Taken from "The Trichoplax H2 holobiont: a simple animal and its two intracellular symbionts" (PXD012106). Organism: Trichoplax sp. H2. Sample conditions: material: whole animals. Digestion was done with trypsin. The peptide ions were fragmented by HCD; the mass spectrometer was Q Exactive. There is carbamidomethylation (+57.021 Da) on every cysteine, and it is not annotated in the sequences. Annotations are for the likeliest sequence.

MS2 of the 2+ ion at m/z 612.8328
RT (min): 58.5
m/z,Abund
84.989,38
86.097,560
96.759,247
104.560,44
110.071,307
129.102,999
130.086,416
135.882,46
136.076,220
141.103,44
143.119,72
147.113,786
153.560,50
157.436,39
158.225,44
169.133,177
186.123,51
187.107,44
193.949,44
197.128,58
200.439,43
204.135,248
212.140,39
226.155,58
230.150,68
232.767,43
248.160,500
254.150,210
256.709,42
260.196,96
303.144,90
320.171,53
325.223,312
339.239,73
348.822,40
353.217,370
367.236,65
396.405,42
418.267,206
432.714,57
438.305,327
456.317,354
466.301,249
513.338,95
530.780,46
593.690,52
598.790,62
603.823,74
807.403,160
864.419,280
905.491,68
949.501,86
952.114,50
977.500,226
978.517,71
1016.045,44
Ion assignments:
86.097,L/I immonium
129.102,y1-H2O
130.086,y1-NH3
136.076,Y immonium
147.113,y1
230.150,y2-H2O
248.160,y2
303.144,b2-NH3
320.171,b2
418.267,y4
432.714,b8(2+)
603.823,prec-H2O(2+)
807.403,b7
864.419,b8
905.491,y9
977.500,b9
Putative peptide: YRVATSEGLTK 99%
Modified residues: none; Calculated mass: 1223.6510 Da; Neutral mass: 1223.651 Da; Order not shown by the fragments: Y1-R2, V3-E7